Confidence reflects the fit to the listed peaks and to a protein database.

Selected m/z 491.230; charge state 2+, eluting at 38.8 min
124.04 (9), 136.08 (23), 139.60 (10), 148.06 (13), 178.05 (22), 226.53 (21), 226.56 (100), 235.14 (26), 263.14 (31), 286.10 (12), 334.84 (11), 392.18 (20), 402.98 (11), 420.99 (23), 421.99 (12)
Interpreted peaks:
148.06 y1 +E
263.14 b2 +VY
392.18 b3 +E
235.14 a2
136.08 Imm-Y
Rank 1: VYELQSNE 90%
Theoretical neutral mass: 980.4451 Da
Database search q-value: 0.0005
Residues whose order the peaks leave open: V1-Y2, L4-N7

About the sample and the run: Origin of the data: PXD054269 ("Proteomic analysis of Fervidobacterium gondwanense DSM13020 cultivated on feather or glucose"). The sample was sourced from Fervidobacterium gondwanense DSM 13020. The sample: strain: DSM 13020; genome: CP126501. Enzyme: trypsin. Analysis was carried out on Orbitrap Exploris 480.